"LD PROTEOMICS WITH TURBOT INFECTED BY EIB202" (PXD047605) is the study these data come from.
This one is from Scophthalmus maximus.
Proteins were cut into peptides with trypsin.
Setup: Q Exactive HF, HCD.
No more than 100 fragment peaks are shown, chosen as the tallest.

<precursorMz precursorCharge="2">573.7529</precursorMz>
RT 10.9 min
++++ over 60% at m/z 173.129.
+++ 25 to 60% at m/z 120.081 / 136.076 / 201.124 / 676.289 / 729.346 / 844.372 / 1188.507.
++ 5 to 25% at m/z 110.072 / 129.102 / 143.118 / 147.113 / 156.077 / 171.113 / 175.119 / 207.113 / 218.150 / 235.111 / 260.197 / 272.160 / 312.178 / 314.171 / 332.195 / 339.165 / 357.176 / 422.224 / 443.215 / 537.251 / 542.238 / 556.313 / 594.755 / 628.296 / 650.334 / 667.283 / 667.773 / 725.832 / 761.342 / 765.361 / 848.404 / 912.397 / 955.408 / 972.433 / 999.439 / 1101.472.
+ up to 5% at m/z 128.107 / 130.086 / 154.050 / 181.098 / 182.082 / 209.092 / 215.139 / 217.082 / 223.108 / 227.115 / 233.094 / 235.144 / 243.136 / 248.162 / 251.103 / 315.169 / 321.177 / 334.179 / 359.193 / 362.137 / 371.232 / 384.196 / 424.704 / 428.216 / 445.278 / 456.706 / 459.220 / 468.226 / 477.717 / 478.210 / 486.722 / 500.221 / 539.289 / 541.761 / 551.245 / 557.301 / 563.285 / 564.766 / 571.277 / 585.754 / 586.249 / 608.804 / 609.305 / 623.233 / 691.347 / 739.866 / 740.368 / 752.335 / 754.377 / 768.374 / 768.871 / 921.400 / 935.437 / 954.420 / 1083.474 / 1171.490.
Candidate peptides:
1) FSM(ox)DLDTSSK	very high, 99%
Modified residues: oxidation on M3
Theoretical neutral mass: 1145.4911 Da
Precursor mass error: +0.2 ppm
Backbone bonds with an ion: 8 of 9
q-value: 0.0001
Fragment matches: 120.081 immonium F, 129.102 y1-H2O, 130.086 y1-NH3, 147.113 y1, 207.113 a2, 235.111 b2, 321.177 y3, 422.224 y4, 424.704 y8-CH4SO 2+, 456.706 y8 2+, 500.221 y9 2+, 537.251 y5, 650.334 y6, 765.361 y7, 848.404 y8-CH4SO, 912.397 y8, 935.437 y9-CH4SO, 999.439 y9
Apparently also in the isolation window: TVAVYSEQDTGQMHR [z=3] - 175.119 y1, 201.124 b2, 272.160 b3, 312.178 y2, 371.232 b4, 443.215 y3, 571.277 y4, 628.296 y5, 729.346 y6, 844.372 y7, 972.433 y8, 1101.472 y9, 1188.507 y10